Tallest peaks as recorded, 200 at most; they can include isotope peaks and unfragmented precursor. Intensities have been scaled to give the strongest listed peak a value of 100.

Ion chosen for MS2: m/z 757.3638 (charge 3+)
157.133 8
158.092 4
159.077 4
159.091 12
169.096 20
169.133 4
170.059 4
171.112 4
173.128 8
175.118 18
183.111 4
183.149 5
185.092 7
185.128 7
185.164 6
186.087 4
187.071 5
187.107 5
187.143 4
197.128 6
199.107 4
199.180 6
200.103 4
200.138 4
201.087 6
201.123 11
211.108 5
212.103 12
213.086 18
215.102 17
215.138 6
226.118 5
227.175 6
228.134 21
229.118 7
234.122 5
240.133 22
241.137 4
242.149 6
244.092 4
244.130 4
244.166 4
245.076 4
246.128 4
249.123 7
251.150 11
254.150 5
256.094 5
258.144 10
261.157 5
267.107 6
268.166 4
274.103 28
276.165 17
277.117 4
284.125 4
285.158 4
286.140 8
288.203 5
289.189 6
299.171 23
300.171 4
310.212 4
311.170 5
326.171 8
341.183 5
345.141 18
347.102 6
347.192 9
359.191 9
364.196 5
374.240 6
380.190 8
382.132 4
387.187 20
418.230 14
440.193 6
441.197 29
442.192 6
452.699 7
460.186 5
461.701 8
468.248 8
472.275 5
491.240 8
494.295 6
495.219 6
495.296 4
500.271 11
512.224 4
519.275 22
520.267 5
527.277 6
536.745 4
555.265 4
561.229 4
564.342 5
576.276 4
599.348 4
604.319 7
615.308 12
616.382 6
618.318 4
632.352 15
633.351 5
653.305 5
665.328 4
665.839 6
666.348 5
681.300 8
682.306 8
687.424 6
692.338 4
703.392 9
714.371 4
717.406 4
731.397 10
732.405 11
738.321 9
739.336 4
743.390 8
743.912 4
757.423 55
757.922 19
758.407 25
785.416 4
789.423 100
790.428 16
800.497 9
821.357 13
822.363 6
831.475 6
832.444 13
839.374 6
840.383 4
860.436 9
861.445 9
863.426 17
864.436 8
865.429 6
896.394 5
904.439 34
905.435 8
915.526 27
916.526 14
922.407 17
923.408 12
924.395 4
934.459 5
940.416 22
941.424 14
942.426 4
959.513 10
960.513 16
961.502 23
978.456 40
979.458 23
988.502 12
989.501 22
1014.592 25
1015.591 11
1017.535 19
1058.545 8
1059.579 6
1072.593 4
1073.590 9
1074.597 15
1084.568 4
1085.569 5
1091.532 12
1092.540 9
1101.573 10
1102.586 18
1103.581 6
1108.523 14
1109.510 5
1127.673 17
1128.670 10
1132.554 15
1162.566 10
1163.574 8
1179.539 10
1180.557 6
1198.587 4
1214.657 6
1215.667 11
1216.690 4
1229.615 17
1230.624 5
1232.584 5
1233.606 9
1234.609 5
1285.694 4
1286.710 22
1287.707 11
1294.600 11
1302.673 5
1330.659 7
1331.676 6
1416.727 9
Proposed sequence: LHEDWGTTPAAIDC[Carbamidomethyl]ALTAAEK (99%)
Theoretical neutral mass: 2269.0685 Da
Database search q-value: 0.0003
Neutral mass: 2269.070 Da
Residues the ladder does not order: L1-H2, A19-K21
Matched peaks: imm(W) at 159.091, int TAA-H2O at 226.118, int PAA at 240.133, int PAA iso1 at 241.137, int TAA at 244.130, b2 at 251.150, y2-H2O at 258.144, int TPAA at 341.183, int DC[Carbamidomethyl]A at 347.102, y3 at 347.192, b3 at 380.190, int HED at 382.132, y4 at 418.230, int AIDC[Carbamidomethyl] at 460.186, b8-H2O 2+ at 461.701, int PAAID at 468.248, b4 at 495.219, y5 at 519.275, y6 at 632.352, y6 iso1 at 633.351, a5 at 653.305, y13 2+ at 665.839, b5 at 681.300, y7 at 703.392, b6 at 738.321, b7-H2O at 821.357, b7-H2O iso1 at 822.363, b7 at 839.374, b7 iso1 at 840.383, y8 at 863.426, y8 iso1 at 864.436, b8-H2O at 922.407, b8-H2O iso1 at 923.408, b8 at 940.416, b8 iso1 at 941.424, b8 iso2 at 942.426, y9 at 978.456, y9 iso1 at 979.458, y10 at 1091.532, y10 iso1 at 1092.540, b10 at 1108.523, y11 at 1162.566, y11 iso1 at 1163.574, b11 at 1179.539, y12 at 1233.606, y12 iso1 at 1234.609, y13 at 1330.659

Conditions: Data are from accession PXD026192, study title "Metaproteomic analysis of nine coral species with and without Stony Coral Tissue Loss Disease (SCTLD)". The sample: organism: Dichocoenia stokesii; material: coral nubbin (tissue with skeleton). The sample was digested using trypsin. What were the spectra measured on? Orbitrap Fusion Lumos.